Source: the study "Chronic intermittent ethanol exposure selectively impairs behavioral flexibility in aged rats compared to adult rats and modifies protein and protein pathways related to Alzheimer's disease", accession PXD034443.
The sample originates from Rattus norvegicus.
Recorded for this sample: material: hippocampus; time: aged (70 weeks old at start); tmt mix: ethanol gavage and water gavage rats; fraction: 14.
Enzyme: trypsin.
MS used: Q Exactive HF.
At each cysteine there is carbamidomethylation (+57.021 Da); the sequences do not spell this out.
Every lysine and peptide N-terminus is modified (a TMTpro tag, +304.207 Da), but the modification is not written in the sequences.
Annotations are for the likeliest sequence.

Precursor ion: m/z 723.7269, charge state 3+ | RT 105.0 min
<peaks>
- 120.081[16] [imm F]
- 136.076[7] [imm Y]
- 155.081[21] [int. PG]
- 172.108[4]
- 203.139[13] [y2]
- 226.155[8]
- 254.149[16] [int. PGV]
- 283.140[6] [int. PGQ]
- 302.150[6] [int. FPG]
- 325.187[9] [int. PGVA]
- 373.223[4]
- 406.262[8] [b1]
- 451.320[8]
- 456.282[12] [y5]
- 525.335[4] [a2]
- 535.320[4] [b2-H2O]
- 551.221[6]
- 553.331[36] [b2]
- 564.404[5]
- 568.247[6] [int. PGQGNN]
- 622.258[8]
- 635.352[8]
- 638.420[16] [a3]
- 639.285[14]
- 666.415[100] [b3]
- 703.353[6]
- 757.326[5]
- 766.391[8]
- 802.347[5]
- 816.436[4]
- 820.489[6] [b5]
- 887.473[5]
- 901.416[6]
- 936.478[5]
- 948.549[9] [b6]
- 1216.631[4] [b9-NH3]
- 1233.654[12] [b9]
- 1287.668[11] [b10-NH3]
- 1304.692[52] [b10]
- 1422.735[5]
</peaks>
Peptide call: TFIPGQGNNAYVFPGVAL [0.99]
PTMs: only the fixed ones
Chemical formula: C96[13C]7H154N22[15N]2O27
Theoretical neutral mass: 2168.1591 Da
Bonds covered: 9 of 17
Order taken from the database: P4-G5, G7-N9, Y11-F13, P14-V16, A17-L18